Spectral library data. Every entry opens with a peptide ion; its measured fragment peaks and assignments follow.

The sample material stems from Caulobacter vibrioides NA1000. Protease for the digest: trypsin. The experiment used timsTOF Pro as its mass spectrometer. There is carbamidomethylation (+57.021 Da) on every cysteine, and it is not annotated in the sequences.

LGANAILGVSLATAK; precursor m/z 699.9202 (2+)
243.108/0.04 <internal GAN>
257.123/0.03 <internal ANA>
286.150/0.03
299.170/0.07 <internal NAI>
310.213/0.03
311.172/0.09
314.144/0.12 <internal GANA>
314.156/0.03
319.196/0.10 <y3>
325.186/0.13
328.198/0.04 <a4>
337.183/0.02
339.165/0.12 <b4-NH3>
353.221/0.03
354.210/0.03
355.202/0.03
356.191/0.09 <b4>
370.211/0.03 <internal ANAI>
382.208/0.30
390.235/0.10 <y4>
399.235/0.15 <a5>
410.203/0.32 <b5-NH3>
412.253/0.02 <internal NAIL>
424.252/0.05
427.230/0.42 <b5>
451.278/0.03
478.268/0.05
483.294/0.03
495.294/0.27
503.317/0.08 <y5>
511.288/0.04
512.320/0.18 <a6>
522.303/0.02 <b6-H2O>
522.312/0.03
523.289/0.21 <b6-NH3>
529.299/0.03
540.313/0.33 <b6>
541.337/0.04
582.325/0.06
582.361/0.03
590.352/0.33 <y6>
596.334/0.06
608.376/0.08
624.375/0.04
625.406/0.03 <a7>
636.376/0.06 <b7-NH3>
653.398/0.07 <b7>
689.417/0.12 <y7>
691.411/0.08 <precursor-NH3 2+>
695.414/0.03
710.422/0.03 <b8>
713.418/0.04
728.424/0.04 <y8-H2O>
746.441/0.95 <y8>
791.470/0.03 <b9-H2O>
809.493/0.02 <b9>
841.513/0.03 <y9-H2O>
859.525/1.00 <y9>
869.508/0.03
896.520/0.02 <b10>
972.607/0.35 <y10>
1043.648/0.16 <y11>
1157.690/0.07 <y12>
1398.833/0.18 <precursor>
Estimated confidence: 99%

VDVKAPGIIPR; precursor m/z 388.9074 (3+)
227.082/0.05
240.173/0.04
258.145/0.04
260.195/0.07
268.164/0.10 <internal PGI>
272.168/0.25 <y2>
284.192/0.05
311.206/0.06
315.181/0.04
327.207/0.05
328.201/0.05
349.128/0.05
358.146/0.06
366.144/0.05
367.244/0.04 <y3-H2O>
368.236/0.06 <y3-NH3>
369.174/0.05
373.137/0.05
379.036/0.04
381.247/0.15 <internal PGII>
384.224/0.05
385.215/0.04
385.258/0.17 <y3>
397.224/0.05
398.285/0.05
411.194/0.04
414.236/0.33 <internal DVKA>
450.281/0.04
452.290/0.05
462.266/0.05
467.295/0.05 <y9-NH3 2+>
475.799/0.06
476.217/0.05
478.299/0.05 <internal PGIIP>
481.248/0.05
487.193/0.05
488.186/0.07
491.273/0.05
493.315/0.04
495.286/0.04 <b5-H2O>
498.349/0.07 <y4>
499.342/0.08
509.319/0.04
513.311/0.06 <b5>
531.325/0.23
540.279/0.04
548.359/0.04
554.387/0.04
555.362/0.46 <y5>
565.350/0.05
568.325/0.05
595.360/0.05
610.298/0.04
610.357/0.04 <b6>
615.387/0.05
634.403/0.04
652.414/1.00 <y6>
652.451/0.04
678.401/0.13
709.421/0.09
723.446/0.37 <y7>
740.363/0.08
776.506/0.04
851.545/0.11 <y8>
Estimated confidence: 99%

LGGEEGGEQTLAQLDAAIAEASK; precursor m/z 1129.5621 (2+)
305.181/0.01 <y3>
434.225/0.01 <y4>
486.220/0.01 <b5>
505.262/0.04 <y5>
618.345/0.02 <y6>
689.385/0.02 <y7>
729.308/0.01 <b8>
760.422/0.01 <y8>
857.364/0.02 <b9>
875.446/0.02 <y9>
1071.499/0.01 <b11>
1116.585/0.02 <y11>
1179.612/0.01
1187.621/0.02 <y12>
1948.008/0.02
2019.058/0.01
2240.102/0.04
2242.177/0.01
2258.117/1.00 <precursor>
2260.196/0.10
Estimated confidence: 99%